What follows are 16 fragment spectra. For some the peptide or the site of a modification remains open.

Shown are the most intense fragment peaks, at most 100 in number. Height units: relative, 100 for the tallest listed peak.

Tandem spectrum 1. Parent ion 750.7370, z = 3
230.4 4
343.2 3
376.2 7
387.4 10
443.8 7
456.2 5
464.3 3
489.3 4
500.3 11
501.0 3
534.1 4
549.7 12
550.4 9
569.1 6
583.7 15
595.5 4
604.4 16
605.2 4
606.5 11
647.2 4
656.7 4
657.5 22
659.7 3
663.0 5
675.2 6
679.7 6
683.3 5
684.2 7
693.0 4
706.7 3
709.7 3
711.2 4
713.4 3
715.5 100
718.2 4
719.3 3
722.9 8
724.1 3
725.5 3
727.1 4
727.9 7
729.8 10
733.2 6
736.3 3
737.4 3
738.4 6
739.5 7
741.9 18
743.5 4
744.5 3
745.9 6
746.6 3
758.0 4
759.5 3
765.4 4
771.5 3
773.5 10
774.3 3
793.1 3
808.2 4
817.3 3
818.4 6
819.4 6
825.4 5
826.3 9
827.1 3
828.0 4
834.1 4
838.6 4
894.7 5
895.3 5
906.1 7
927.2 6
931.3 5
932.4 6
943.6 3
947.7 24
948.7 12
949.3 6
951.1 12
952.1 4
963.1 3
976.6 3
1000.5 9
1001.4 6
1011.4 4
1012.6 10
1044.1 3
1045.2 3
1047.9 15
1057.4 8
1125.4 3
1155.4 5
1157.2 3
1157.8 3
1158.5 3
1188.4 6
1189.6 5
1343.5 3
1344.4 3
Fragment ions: y6 at 647.2, y8 +TA at 819.4, y9 +L at 932.4, b6 at 826.3, b18++ at 1047.9, b17++ or a8 at 1012.6, b6 M+1 at 827.1
Call: [TMT6plex]-APVDDVTLDYLTALHVAAH (0.90)

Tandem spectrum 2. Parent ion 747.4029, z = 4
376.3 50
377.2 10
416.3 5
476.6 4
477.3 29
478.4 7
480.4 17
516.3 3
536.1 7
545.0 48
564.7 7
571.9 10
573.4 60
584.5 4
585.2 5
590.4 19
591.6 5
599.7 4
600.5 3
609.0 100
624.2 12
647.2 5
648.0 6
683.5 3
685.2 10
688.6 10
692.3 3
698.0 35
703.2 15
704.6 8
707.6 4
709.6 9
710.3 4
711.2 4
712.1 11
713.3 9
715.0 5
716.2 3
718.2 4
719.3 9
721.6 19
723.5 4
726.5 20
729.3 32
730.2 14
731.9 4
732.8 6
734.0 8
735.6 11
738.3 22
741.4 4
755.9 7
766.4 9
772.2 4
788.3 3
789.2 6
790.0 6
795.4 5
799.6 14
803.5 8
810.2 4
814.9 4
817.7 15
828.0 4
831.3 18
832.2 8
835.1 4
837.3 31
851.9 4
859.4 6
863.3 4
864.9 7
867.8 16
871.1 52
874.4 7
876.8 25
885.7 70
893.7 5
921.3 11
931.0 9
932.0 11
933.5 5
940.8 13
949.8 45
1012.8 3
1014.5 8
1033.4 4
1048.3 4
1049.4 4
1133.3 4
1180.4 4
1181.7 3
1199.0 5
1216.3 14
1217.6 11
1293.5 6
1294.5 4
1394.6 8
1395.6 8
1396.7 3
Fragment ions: y1 +K[TMT6plex] at 376.3, y2 +T at 477.3, y3 +L at 590.4, y4 +M at 721.6, y13++ at 837.3, y14++ +P at 885.7, y15++ +A at 921.3, y16++ +G at 949.8, b5 at 703.2, b6 +Q at 831.3, b7++ +Q at 480.4, b8++ +E at 545.0, b10++ +GA at 609.0, b16++ at 931.0, b5-H2O at 685.2, a6 at 803.5, b9++ or y3-NH3 at 573.4, y1 M+1 at 377.2, y2 M+1 at 478.4, y3 M+1 at 591.6, b6 M+1 at 832.2
Call: [TMT6plex]-AVDGMQQEGAPYTGILYAGIMLTK[TMT6plex] at M+1 (0.99)

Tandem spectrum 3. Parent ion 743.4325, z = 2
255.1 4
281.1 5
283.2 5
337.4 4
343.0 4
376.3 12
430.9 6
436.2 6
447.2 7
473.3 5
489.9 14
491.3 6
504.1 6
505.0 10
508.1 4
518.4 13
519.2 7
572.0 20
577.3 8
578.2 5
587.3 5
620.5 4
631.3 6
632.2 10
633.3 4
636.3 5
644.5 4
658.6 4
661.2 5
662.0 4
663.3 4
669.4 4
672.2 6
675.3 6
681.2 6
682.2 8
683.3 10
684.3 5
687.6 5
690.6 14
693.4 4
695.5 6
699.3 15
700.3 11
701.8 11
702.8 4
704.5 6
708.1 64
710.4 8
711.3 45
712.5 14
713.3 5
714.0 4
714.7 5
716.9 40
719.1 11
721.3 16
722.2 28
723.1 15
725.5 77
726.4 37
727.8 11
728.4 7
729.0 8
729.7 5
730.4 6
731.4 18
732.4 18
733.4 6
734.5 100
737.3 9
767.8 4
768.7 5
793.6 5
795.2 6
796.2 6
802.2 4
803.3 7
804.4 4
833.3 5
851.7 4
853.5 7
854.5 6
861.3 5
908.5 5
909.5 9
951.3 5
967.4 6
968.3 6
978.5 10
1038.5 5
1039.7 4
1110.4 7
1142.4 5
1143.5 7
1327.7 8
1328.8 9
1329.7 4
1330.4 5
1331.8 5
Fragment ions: y1 +K[TMT6plex] at 376.3, y3 +SN at 577.3, y4 +L at 690.6, y5 +Y at 853.5, b4 at 632.2, b6 +YL at 908.5, y2-NH3 at 473.3, a3 at 491.3, b4 M+1 at 633.3
Call: [TMT6plex]-SMALYLSNK[TMT6plex] at M+1 (0.70); alternatively another sequence or form (0.30)

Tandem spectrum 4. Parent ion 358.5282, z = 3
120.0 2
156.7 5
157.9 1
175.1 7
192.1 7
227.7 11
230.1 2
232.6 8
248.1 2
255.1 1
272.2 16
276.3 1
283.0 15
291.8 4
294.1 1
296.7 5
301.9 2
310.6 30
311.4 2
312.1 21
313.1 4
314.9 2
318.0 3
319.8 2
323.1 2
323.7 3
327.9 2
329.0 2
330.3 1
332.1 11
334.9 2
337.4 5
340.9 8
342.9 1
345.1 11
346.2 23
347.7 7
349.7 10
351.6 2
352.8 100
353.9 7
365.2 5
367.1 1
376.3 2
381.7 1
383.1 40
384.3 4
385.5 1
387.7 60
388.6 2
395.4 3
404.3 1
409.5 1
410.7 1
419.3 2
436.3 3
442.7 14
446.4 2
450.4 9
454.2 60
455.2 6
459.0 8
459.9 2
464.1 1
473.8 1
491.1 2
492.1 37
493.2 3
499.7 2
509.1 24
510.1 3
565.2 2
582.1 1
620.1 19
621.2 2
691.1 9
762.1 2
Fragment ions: y1 +R at 175.1, y2 +H at 312.1, y3 +A at 383.1, y4 +A at 454.2, y4++ at 227.7, y5++ +Q at 291.8, b1 +[TMT6plex]-N[Deamidated] at 345.1, b2 +F at 492.1, b3 +Q at 620.1, b3++ at 310.6, b4 +A at 691.1, b4++ at 346.2, b6++ +AH at 450.4, prec-H2O+++ at 352.8, y3 M+1 at 384.3, y4 M+1 at 455.2, b2 M+1 at 493.2, b3 M+1 at 621.2
Call: [TMT6plex]-N[Deamidated]FQAAHR (0.99)

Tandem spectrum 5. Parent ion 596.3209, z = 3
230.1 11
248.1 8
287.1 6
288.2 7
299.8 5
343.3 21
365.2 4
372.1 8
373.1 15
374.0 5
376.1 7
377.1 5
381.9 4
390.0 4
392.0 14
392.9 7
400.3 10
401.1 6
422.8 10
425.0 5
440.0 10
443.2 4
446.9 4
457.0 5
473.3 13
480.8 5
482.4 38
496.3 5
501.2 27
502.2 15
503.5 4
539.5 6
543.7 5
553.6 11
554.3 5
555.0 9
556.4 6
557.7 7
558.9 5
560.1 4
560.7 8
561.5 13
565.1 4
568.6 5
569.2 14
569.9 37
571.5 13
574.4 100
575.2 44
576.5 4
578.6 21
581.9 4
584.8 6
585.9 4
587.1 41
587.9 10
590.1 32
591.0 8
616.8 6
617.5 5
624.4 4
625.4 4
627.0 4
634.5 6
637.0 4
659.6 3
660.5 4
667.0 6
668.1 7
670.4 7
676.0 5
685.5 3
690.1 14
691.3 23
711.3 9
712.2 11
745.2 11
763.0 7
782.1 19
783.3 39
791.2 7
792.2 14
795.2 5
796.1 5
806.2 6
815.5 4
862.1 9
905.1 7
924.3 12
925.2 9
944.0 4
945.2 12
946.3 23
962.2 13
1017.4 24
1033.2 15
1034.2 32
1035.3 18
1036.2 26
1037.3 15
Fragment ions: y2 +LR at 288.2, y4 +EH at 554.3, y7 +EQI at 924.3, b6-H2O++ at 422.8, prec-H2O+++ at 590.1, y7 M+1 at 925.2
Call: [TMT6plex]-FGNQSVEQIEHLR at M+1 (0.70); alternatively another sequence or form (0.30)

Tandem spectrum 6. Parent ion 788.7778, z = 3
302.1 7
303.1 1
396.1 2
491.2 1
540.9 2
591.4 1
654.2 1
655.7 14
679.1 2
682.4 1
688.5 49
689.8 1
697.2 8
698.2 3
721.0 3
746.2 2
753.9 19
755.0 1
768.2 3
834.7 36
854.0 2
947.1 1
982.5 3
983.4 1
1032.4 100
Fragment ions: y3 +PVS at 302.1, y7 at 697.2, b10++ at 655.7, b11++ +K[TMT6plex] at 834.7, b14++ +PQA at 982.5, b15++ +V at 1032.4, b15+++ at 688.5, b17+++ +PV at 753.9, y7 M+1 at 698.2
Call: [TMT6plex]-SSHLPTEVTEK[TMT6plex]PQAVPVS (0.99)

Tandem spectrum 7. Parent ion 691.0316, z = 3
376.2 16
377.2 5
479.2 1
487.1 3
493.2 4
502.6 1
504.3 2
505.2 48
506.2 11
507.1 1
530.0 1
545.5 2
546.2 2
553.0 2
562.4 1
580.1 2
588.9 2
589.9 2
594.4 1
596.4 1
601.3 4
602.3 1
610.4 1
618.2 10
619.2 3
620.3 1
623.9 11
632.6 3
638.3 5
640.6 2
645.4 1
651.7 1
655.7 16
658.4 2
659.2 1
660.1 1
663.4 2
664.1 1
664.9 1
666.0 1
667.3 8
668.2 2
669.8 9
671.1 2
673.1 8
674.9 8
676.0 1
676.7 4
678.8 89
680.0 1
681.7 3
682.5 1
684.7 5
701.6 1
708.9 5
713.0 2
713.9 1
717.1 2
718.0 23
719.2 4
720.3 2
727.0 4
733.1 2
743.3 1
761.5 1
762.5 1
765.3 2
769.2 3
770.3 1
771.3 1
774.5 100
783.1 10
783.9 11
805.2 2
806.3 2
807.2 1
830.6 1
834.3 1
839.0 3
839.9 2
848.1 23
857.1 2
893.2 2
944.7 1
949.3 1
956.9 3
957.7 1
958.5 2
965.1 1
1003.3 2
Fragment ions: y1 +K[TMT6plex] at 376.2, y2 +E at 505.2, y3 +L at 618.2, y5 +ST at 806.3, b6 at 769.2, b8 +SF at 1003.3, b14++ at 783.9, b15++ +E at 848.1, y2-H2O at 487.1, b11-H2O++ at 623.9, b13-H2O++ at 718.0, b14-H2O++ at 774.5, y1 M+1 at 377.2, y2 M+1 at 506.2, y3 M+1 at 619.2, b6 M+1 at 770.3, y5 M+1 at 807.2
Call: [TMT6plex]-DANAPASFSSSSTLEK[TMT6plex] at M+1 (0.98)

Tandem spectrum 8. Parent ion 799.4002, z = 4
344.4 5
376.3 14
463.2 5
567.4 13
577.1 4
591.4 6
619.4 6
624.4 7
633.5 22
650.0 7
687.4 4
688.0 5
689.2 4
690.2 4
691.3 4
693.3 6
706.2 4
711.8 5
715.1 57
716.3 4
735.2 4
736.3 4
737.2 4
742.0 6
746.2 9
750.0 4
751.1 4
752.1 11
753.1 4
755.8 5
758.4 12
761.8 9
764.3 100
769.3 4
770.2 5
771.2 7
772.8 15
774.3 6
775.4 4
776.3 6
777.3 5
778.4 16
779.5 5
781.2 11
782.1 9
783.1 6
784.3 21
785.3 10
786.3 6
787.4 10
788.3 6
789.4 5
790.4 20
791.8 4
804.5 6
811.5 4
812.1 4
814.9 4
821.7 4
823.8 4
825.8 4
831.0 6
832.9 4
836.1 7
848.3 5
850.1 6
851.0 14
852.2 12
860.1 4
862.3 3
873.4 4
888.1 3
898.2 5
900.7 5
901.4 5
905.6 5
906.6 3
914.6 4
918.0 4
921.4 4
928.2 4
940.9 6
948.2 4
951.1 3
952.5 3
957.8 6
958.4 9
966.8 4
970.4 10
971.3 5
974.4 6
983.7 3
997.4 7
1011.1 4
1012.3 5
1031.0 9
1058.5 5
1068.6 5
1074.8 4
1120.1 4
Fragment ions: y1 +K[TMT6plex] at 376.3, y8++ at 567.4, y15++ at 970.4, b7 at 1058.5, b16++ at 1031.0
Call: [TMT6plex]-SDGFVYC[Carbamidomethyl]PVNDATYEIPDFSPTIK[TMT6plex] at M+1 (0.90)

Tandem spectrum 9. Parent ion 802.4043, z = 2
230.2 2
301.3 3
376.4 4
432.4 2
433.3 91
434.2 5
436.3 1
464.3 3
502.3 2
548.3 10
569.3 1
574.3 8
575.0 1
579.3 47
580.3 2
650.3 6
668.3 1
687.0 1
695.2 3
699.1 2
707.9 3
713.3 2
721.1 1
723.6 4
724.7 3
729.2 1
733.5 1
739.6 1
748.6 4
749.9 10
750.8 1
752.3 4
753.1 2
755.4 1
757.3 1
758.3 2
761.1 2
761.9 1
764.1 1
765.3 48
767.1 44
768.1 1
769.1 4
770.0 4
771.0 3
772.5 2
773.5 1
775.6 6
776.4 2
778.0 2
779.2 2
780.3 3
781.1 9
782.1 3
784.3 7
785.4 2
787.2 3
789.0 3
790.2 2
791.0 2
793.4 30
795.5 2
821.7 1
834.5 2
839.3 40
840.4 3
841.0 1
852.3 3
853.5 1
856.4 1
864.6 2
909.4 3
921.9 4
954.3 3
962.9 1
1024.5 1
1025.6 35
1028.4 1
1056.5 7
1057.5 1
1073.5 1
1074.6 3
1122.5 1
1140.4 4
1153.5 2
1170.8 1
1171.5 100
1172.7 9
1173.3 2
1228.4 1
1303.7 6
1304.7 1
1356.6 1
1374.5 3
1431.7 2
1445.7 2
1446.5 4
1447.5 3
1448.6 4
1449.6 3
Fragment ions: y1 +K[TMT6plex] at 376.4, y2 +G at 433.3, y3 +N[Deamidated] at 548.3, y5 +GF at 752.3, y6 +S at 839.3, y8 +AD at 1025.6, y9 +D at 1140.4, y10 +Y at 1303.7, b2 +[TMT6plex]-AY at 464.3, b3 +D at 579.3, b4 +A at 650.3, b5 +D at 765.3, b6 +S at 852.3, b7 +G at 909.4, b8 +F at 1056.5, b9 +N[Deamidated] at 1171.5, b6-H2O at 834.5, prec-H2O++ at 793.4, y2 M+1 at 434.2, b3 M+1 at 580.3, y6 M+1 at 840.4, b8 M+1 at 1057.5, b9 M+1 at 1172.7, y10 M+1 at 1304.7
Call: [TMT6plex]-AYDADSGFN[Deamidated]GK[TMT6plex] (0.99)

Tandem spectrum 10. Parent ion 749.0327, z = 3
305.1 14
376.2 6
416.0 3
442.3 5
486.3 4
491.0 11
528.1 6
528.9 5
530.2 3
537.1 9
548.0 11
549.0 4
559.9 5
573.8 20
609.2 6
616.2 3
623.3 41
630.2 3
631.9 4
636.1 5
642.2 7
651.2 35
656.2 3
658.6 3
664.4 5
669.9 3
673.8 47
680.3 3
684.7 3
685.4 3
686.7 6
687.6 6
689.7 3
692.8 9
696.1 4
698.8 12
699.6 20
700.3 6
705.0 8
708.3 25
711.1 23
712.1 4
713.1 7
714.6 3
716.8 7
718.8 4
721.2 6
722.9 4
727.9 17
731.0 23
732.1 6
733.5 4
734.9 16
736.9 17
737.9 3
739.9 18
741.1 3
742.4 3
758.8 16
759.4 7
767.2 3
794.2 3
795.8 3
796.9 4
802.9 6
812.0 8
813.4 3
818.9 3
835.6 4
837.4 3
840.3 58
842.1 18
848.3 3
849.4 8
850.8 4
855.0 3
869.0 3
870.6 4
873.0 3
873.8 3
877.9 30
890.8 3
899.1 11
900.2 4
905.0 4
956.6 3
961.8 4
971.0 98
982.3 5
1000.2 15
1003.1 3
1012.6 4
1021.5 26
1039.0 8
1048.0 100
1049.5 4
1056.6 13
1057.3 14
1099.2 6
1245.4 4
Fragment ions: y3 +TAN at 305.1, y4 +W at 491.0, y5 +G at 548.0, y6 +Y at 711.1, y7 +T at 812.0, y8 +S at 899.1, y9 +T at 1000.2, y10 +V at 1099.2, b2 +[TMT6plex]-LV at 442.3, b4 +SS at 616.2, b5 +P at 713.1, b8++ +C[Carbamidomethyl]C[Carbamidomethyl]I at 573.8, b9 +V at 1245.4, b9++ at 623.3, b10++ +T at 673.8, b13++ +STY at 849.4, b14++ +G at 877.9, b15++ +W at 971.0, b16++ +T at 1021.5, b17++ +A at 1057.3, b11-H2O++ at 708.3, b12-H2O++ at 758.8, b13-H2O++ at 840.3, b17-H2O++ at 1048.0, y5 M+1 at 549.0, y6 M+1 at 712.1, y8 M+1 at 900.2
Call: [TMT6plex]-LVSSPC[Carbamidomethyl]C[Carbamidomethyl]IVTSTYGWTAN (0.90)

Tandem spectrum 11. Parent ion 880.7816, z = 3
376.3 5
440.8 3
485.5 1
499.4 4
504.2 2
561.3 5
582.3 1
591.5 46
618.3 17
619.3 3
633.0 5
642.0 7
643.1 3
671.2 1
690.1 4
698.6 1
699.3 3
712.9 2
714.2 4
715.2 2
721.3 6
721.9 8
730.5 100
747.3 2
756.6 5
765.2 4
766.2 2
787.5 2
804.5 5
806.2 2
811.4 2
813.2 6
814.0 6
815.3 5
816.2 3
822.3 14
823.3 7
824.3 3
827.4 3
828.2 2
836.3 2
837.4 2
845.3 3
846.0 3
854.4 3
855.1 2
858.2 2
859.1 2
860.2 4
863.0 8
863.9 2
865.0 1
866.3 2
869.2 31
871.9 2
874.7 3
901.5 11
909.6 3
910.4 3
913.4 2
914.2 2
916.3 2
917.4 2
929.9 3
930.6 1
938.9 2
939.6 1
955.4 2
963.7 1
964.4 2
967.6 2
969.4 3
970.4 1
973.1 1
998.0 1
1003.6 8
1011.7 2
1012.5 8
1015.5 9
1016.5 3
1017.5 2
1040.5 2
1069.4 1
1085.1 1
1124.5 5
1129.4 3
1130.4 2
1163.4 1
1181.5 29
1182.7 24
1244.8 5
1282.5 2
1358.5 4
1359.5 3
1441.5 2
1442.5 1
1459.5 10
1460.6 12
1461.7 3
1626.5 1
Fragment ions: y1 +K[TMT6plex] at 376.3, y3 +GQ at 561.3, y4 +G at 618.3, y6 +GF at 822.3, y7 +F at 969.4, y9 +PD at 1181.5, y9++ at 591.5, y10++ +T at 642.0, y14++ at 863.0, y15++ +T at 913.4, b6 at 714.2, b7 +T at 815.3, b9 +TV at 1015.5, b11 +NN[Deamidated] at 1244.8, b12 +N at 1358.5, b13 +T at 1459.5, b13++ at 730.5, y4 M+1 at 619.3, b6 M+1 at 715.2, y6 M+1 at 823.3, y7 M+1 at 970.4, b9 M+1 at 1016.5, y9 M+1 at 1182.7, b12 M+1 at 1359.5
Call: [TMT6plex]-IGGDAATTVNN[Deamidated]NTPDFGFGGQK[TMT6plex] (0.50); alternatively [TMT6plex]-IGGDAATTVN[Deamidated]NNTPDFGFGGQK[TMT6plex] (0.35); alternatively [TMT6plex]-IGGDAATTVNNN[Deamidated]TPDFGFGGQK[TMT6plex] (0.10)
The fragments leave the site open.

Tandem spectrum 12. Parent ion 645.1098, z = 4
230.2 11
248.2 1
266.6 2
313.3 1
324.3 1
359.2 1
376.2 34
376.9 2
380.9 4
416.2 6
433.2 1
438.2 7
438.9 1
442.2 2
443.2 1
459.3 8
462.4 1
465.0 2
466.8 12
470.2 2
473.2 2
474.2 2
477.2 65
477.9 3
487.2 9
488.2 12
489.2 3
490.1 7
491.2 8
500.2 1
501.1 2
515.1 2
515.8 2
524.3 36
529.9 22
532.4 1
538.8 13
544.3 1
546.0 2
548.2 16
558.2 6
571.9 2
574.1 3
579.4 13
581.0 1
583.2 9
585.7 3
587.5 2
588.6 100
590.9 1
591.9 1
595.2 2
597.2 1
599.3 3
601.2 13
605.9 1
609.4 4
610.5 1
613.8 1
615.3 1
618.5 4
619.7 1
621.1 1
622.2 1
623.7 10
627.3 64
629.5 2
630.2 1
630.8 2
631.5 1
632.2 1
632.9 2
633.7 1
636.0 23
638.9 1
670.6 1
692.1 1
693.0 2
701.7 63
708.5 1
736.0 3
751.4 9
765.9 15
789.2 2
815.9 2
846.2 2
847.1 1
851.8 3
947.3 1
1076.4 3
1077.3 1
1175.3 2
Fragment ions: y1 +K[TMT6plex] at 376.2, y4++ +IDR at 380.9, y5++ +D at 438.2, y6++ +G at 466.8, y7++ +N[Deamidated] at 524.3, y11++ at 751.4, y12++ +E at 815.9, b9++ at 588.6, b11++ +LL at 701.7, b12++ +E at 765.9, b9-H2O++ at 579.4, b10-H2O++ at 636.0
Call: [TMT6plex]-IVEAFGTEVLLEN[Deamidated]GDIDRK[TMT6plex] (0.98)

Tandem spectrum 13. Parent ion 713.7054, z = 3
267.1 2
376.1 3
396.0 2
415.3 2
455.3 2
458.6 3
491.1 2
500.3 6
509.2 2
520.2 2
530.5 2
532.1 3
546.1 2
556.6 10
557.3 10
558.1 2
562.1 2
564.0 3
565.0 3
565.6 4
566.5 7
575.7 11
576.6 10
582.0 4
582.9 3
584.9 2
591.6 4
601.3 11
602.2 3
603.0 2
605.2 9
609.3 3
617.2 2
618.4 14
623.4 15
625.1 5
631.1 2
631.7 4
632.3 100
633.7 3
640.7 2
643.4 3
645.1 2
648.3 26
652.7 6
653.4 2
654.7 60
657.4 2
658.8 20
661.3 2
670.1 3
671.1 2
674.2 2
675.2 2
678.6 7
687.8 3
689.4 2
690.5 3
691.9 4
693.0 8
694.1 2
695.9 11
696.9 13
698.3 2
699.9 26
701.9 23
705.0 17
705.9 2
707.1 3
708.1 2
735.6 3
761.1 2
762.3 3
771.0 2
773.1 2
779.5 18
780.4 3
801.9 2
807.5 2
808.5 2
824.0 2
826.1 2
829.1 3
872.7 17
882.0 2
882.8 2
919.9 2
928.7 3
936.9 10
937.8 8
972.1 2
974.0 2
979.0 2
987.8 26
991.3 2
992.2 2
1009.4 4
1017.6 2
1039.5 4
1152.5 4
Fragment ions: y3 +ETF at 396.0, y9 at 1009.4, b11++ at 601.3, b12++ +N at 658.8, b14++ +LE at 779.5, b16++ +GE at 872.7, b17++ +E at 936.9, b18++ +T at 987.8
Call: [TMT6plex]-ASGASILSTLANLEGEETF (0.90)

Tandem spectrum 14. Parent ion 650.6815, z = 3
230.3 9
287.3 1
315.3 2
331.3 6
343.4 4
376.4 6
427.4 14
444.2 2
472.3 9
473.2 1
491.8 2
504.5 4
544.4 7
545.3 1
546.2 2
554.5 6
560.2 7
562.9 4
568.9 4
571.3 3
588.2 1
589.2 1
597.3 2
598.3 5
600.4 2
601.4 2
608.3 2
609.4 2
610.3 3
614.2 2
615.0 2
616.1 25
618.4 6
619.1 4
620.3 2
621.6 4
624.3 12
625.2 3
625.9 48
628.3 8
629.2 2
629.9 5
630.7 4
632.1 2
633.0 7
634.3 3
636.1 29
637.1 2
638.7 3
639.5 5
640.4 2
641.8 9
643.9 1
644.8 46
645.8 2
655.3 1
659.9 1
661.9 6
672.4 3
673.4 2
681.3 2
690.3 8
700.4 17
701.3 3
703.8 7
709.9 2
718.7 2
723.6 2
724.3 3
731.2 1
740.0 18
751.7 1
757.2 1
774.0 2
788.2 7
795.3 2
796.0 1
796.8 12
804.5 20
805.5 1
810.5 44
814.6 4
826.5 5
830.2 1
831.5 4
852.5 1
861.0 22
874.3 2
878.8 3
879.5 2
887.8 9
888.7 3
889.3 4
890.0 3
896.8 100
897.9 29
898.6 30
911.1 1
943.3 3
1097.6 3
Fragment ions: y1 +K[TMT6plex] at 376.4, y5 at 831.5, y8++ +PGE[Cation:Na] at 568.9, y9++ +G at 597.3, y10++ +G at 625.9, y11++ +E at 690.3, y12++ +V at 740.0, y13++ +E at 804.5, b2 +[TMT6plex]-LE at 472.3, b3 +V at 571.3, b4 +E at 700.4, b10++ at 624.3, a1 at 315.3, prec-H2O+++ at 644.8, b2 M+1 at 473.2, b4 M+1 at 701.3
Call: [TMT6plex]-LEVEGGPGEQAQQK[TMT6plex] and a sodium ion in place of a proton (+21.982 Da), position not fixed by the fragments (0.90)

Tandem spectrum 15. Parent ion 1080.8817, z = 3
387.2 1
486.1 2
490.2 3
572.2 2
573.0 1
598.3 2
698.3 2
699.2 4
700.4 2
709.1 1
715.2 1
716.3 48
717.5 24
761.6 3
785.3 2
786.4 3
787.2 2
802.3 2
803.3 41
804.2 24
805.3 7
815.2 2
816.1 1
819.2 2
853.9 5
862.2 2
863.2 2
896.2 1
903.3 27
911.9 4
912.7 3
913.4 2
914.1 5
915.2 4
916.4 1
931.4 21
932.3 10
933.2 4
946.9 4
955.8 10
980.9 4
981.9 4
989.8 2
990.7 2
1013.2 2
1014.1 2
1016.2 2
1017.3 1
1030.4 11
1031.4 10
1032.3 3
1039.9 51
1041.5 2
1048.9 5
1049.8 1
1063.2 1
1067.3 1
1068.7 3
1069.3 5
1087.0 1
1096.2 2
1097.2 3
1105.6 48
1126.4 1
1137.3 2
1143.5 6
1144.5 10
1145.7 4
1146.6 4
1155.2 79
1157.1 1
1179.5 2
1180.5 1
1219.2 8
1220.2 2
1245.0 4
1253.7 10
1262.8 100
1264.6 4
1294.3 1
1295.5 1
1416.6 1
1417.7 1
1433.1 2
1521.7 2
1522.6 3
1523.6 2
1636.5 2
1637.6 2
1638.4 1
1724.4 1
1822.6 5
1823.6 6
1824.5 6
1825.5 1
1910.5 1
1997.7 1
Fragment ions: y2 +NK[TMT6plex] at 490.2, y4 +PE at 716.3, y5 +S at 803.3, y6 +Q at 931.4, y7 +V at 1030.4, y8 +L at 1143.5, b4 at 598.3, b12 at 1522.6, b13 +D at 1637.6, b15 +SV at 1823.6, b16++ +S at 955.8, b18++ +SV at 1048.9, b19++ +L at 1105.6, b20++ +V at 1155.2, b21++ +Q at 1219.2, b22++ +S at 1262.8, y4-H2O at 698.3, y4-NH3 at 699.2, y5-H2O at 785.3, y6-H2O at 913.4, b14-H2O++ at 853.9, b15-H2O++ at 903.3, b16-H2O++ at 946.9, b18-H2O++ at 1039.9, b22-H2O++ at 1253.7, y4-NH3 M+1 at 700.4, y4 M+1 at 717.5, y5 M+1 at 804.2, y6 M+1 at 932.3, b12 M+1 at 1523.6, b13 M+1 at 1638.4, b15 M+1 at 1824.5
Call: [TMT6plex]-TGPLGC[Carbamidomethyl]SN[Deamidated]YDNLDSVSSVLVQSPENK[TMT6plex] at M+1 (0.65); alternatively [TMT6plex]-TGPLGC[Carbamidomethyl]SNYDN[Deamidated]LDSVSSVLVQSPENK[TMT6plex] at M+1 (0.20)

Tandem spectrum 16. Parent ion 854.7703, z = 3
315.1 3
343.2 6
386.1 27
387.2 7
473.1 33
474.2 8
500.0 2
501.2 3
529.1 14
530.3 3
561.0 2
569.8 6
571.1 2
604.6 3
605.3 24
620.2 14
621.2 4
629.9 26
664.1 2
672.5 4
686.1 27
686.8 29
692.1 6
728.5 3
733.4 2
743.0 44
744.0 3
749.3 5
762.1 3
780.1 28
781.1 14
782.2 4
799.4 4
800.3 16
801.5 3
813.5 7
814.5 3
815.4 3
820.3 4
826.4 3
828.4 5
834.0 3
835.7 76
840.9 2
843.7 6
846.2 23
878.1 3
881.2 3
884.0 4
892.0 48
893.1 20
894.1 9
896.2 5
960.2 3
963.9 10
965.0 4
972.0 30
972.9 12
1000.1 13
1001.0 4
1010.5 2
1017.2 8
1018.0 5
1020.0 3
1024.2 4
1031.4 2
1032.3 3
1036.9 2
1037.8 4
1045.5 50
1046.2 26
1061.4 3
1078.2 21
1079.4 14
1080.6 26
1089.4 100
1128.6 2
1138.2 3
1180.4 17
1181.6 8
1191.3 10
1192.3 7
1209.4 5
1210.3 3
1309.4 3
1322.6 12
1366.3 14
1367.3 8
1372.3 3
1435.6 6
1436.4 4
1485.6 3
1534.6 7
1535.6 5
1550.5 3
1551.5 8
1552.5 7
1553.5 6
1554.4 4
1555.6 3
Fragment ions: y3 +PNR at 386.1, y4 +S at 473.1, y5 +F at 620.2, y6 +C[Carbamidomethyl] at 780.1, y9 +NAL at 1078.2, y10 +I at 1191.3, b9++ at 629.9, b10++ +I at 686.8, b11++ +I at 743.0, b12++ +N at 800.3, b13++ +A at 835.7, b14++ +L at 892.0, b15++ +C[Carbamidomethyl] at 972.0, b16++ +F at 1045.5, b17++ +S at 1089.4, y3 M+1 at 387.2, y4 M+1 at 474.2, y5 M+1 at 621.2, y6 M+1 at 781.1, y10 M+1 at 1192.3
Call: [TMT6plex]-H[Carbamidomethyl]LYTLDGGDIINALC[Carbamidomethyl]FSPNR (0.70); alternatively another sequence or form (0.30)

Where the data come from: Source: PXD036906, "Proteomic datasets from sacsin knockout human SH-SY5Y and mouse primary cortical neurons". Taxon: Mus musculus. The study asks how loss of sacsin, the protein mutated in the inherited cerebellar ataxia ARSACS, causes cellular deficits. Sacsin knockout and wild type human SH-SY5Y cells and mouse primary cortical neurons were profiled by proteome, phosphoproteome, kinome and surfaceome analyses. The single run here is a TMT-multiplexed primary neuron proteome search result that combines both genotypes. Proteolysis: trypsin. The data were collected using CID fragmentation. Fragment m/z values are accurate only to about 0.5.